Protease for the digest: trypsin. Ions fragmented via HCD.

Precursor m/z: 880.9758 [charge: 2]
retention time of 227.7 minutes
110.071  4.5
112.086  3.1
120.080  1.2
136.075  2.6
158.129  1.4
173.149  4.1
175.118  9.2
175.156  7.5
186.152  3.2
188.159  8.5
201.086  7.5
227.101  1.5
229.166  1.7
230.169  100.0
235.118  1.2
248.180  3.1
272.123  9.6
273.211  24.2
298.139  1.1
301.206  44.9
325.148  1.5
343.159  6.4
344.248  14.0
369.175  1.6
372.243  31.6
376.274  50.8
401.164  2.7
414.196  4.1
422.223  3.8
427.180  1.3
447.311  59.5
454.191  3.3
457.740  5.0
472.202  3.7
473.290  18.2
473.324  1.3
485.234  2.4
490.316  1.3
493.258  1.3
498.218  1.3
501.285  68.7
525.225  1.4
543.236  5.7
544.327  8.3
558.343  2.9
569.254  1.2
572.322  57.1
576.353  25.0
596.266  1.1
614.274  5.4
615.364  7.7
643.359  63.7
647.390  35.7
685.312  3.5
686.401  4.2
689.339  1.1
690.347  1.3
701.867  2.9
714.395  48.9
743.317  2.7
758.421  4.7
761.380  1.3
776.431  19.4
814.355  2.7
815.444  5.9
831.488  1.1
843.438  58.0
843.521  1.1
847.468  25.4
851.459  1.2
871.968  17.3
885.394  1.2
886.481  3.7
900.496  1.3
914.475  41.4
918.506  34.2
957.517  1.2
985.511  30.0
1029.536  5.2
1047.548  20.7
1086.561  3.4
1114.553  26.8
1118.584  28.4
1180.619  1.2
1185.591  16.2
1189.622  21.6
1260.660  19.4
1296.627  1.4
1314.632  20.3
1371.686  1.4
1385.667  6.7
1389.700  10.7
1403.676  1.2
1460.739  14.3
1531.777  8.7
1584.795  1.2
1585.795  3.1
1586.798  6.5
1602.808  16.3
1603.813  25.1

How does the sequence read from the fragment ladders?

Precursor at m/z 880.9758 and 2+, hence neutral mass 1759.937 Da.

From the C-terminus, the y series, with water plus one proton (19.018) as its origin:
y1 376.274: +357.256 = K(+229.16)
y2 447.311: +71.037 = A
y3 576.353: +129.042 = E
y4 647.390: +71.037 = A
y5 776.431: +129.041 = E
y6 847.468: +71.037 = A
y7 918.506: +71.038 = A
y8 1047.548: +129.042 = E
y9 1118.584: +71.036 = A
y10 1189.622: +71.038 = A
y11 1260.660: +71.038 = A
y12 1389.700: +129.040 = E
y13 1460.739: +71.039 = A
The whole peptide (MH+) lies 300.21 above the last y ion, matching A with the terminal +229.16

b fragments, read from the N-terminus, starting with one proton (1.007):
b1 301.206: +300.199 = A with the terminal +229.16
b2 372.243: +71.037 = A
b3 501.285: +129.042 = E
b4 572.322: +71.037 = A
b5 643.359: +71.037 = A
b6 714.395: +71.036 = A
b7 843.438: +129.043 = E
b8 914.475: +71.037 = A
b9 985.511: +71.036 = A
b10 1114.553: +129.042 = E
b11 1185.591: +71.038 = A
b12 1314.632: +129.041 = E
b13 1385.667: +71.035 = A
From the last b ion up to MH+ less water: 357.27 = K(+229.16)

Peptide matched to the spectrum: (+229.16)-AAEAAAEAAEAEAK(+229.16), computed mass 1759.936 Da.

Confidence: 99%
Peak assignments:
internal-AE	201.09
tag ion	230.17
internal-AEA	272.12
a1	273.21
b1	301.21
internal-AEAA	343.16
a2	344.25
b2	372.24
y1	376.27
internal-EAAE	401.16
y2	447.31
a3	473.29
b3	501.29
a4	544.33
y3-H2O	558.34
b4	572.32
y3	576.35
a5	615.36
b5	643.36
y4	647.39
a6	686.40
b6	714.40
y5-H2O	758.42
y5	776.43
a7	815.44
b7	843.44
y6	847.47
precursor-H2O²⁺	871.97
a8	886.48
y7-H2O	900.50
b8	914.48
y7	918.51
a9	957.52
b9	985.51
y8-H2O	1029.54
y8	1047.55
a10	1086.56
b10	1114.55
y9	1118.58
b11	1185.59
y10	1189.62
y11	1260.66
b12-H2O	1296.63
b12	1314.63
y12-H2O	1371.69
b13	1385.67
y12	1389.70
y13	1460.74